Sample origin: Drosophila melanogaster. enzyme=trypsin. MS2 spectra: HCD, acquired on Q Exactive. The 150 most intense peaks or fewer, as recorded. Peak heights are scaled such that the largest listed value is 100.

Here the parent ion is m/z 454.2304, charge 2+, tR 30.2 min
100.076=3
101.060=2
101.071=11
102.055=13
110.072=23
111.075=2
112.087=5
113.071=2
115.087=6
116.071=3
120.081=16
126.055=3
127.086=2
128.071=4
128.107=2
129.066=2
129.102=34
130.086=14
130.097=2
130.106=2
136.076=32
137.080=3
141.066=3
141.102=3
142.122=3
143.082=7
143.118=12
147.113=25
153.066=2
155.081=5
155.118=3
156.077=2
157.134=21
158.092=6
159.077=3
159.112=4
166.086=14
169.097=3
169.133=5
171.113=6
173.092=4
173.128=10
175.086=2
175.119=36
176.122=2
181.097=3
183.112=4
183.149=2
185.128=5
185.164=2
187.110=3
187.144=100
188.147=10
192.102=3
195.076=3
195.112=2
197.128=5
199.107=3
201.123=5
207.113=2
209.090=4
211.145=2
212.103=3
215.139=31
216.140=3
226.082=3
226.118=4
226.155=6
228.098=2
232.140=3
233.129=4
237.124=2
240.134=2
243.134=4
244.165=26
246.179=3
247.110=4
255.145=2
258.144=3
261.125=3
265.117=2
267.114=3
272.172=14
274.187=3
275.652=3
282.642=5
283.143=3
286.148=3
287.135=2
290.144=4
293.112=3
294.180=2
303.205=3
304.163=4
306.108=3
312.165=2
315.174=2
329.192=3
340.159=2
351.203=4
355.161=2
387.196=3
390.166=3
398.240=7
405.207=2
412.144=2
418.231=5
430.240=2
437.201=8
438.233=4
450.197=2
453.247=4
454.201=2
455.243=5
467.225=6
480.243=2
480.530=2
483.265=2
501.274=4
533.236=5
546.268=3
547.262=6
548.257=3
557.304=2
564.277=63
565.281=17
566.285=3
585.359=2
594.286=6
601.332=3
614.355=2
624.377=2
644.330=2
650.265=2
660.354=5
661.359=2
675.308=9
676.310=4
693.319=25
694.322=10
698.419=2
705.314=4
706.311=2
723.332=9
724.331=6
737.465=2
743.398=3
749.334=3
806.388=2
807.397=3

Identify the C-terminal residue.
R, that is, arginine.

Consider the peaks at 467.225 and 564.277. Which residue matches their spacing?
The two peaks differ by 97.052; this matches proline (P), residue mass 97.053.

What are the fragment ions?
[(175.119, "y1 +R"), (304.163, "y2 +E"), (467.225, "y3 +Y"), (564.277, "y4 +P"), (282.642, "y4^2+"), (693.319, "y5 +E"), (215.139, "b2 +TL"), (158.092, "y1-17"), (286.148, "y2-18"), (287.135, "y2-17"), (450.197, "y3-17"), (546.268, "y4-18"), (675.308, "y5-18"), (197.128, "b2-18"), (187.144, "a2"), (390.166, "internal EPY"), (102.055, "E immonium"), (112.087, "R-17 immonium"), (136.076, "Y immonium"), (137.080, "Y immonium isotope"), (176.122, "y1 isotope"), (188.147, "a2 isotope"), (216.140, "b2 isotope"), (283.143, "y4^2+ isotope"), (565.281, "y4 isotope"), (566.285, "y4 2nd isotope"), (676.310, "y5-18 isotope"), (694.322, "y5 isotope")]

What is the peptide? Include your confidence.
TLEPYER
Confidence: 0.99